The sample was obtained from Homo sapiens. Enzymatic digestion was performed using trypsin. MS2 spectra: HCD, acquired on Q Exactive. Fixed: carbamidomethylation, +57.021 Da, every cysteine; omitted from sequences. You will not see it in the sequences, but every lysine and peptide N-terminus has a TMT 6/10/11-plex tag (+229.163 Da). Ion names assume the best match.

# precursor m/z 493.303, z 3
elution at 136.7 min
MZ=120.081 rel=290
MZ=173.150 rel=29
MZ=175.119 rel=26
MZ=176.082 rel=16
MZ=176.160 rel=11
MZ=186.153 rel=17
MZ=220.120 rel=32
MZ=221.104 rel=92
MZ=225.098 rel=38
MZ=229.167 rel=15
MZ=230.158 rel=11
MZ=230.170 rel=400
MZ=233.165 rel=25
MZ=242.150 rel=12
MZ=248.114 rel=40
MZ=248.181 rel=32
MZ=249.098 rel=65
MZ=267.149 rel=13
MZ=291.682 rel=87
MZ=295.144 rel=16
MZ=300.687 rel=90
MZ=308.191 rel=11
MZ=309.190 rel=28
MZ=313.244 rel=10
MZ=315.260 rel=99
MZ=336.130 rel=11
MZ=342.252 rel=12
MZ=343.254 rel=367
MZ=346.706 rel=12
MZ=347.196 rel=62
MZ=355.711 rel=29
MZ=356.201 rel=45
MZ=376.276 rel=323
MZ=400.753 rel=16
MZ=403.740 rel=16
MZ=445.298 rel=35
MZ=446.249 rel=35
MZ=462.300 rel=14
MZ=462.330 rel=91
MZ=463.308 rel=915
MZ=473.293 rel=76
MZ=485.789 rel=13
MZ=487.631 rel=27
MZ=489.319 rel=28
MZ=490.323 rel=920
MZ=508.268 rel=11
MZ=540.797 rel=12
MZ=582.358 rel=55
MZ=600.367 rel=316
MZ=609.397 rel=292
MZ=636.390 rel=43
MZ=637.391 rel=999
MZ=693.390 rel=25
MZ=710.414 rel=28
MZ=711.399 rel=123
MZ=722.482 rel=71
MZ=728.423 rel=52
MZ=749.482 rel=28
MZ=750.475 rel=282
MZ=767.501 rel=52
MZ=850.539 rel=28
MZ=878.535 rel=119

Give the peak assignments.
y1 +K 376.276; y2 +S 463.308; y3 +H 600.367; y3^2 300.687; y4 +Q 728.423; b1 +L 343.254; b2 +F 490.323; b3 +F 637.391; b4 +I 750.475; b5 +Q 878.535; y2-18 445.298; y3-18 582.358; y3-18^2 291.682; y4-18 710.414; y4-17 711.399; y4-18^2 355.711; y4-17^2 356.201; y6-18^2 485.789; a1 315.260; a2 462.330; a3 609.397; a4 722.482; a5 850.539; prec-17^3 487.631; int HS 225.098; int IQ 242.150; int FF-28 267.149; int FF 295.144; immonium F 120.081; whole tag 230.170

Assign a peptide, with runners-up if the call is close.
LFFIQHSK [99%]

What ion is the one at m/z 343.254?
Ion b1 is the peak at m/z 343.254: the first residue (L), charge 1+.

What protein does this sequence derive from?
Serpin B6 (SERPINB6, P35237), residues 356 to 363.